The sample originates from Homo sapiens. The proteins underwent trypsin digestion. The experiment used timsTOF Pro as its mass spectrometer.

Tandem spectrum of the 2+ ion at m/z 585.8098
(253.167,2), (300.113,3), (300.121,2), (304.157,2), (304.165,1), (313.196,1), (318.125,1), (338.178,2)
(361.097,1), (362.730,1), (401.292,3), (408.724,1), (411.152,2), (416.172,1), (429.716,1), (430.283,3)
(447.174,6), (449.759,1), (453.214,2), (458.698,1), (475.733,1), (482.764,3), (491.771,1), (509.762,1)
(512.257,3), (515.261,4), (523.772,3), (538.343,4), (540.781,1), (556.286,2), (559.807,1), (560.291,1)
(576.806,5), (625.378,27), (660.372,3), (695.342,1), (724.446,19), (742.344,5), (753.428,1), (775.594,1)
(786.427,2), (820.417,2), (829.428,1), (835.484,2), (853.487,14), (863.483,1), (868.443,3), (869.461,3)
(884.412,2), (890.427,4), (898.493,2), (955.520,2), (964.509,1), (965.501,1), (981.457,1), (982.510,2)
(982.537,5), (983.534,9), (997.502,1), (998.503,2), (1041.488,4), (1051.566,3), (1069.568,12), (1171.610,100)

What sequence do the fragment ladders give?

The precursor has m/z 585.8098 and charge 2+, which gives a neutral mass of 1169.605 Da.

The y series is read from the C-terminus and starts from water plus a proton (19.018):
y ion 401.292: +382.274 = a stretch of undetermined residues
y ion 538.343: +137.051 = H
y ion 625.378: +87.035 = S
y ion 724.446: +99.068 = V
y ion 853.487: +129.041 = E
y ion 982.537: +129.050 = E
y ion 1069.568: +87.031 = S
Taking the last y ion from MH+ leaves 101.04 = T

From a start of one proton (1.007), the b ions read from the N-terminal end:
b ion 318.125: +317.118 = a mass that would fit M + W
b ion 447.174: +129.049 = E

That gives TSEEVSH[382.274 Da]; these steps do not settle the rest.

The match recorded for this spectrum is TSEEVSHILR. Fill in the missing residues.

Gap 382.274 -> ILR (382.269)
The peptide's calculated mass is 1169.604 Da.

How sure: firm
What each peak is:
y3 +ILR: 401.292
y4 +H: 538.343
y5 +S: 625.378
y5++: 313.196
y6 +V: 724.446
y6++: 362.730
y7 +E: 853.487
y8 +E: 982.537
y8++: 491.771
y9 +S: 1069.568
b3 +TSE: 318.125
b4 +E: 447.174
y7-H2O: 835.484
y8-H2O: 964.509
y8-NH3: 965.501
y8-H2O++: 482.764
y9-H2O: 1051.566
b3-H2O: 300.121
precursor-H2O++: 576.806
internal-EVSH: 453.214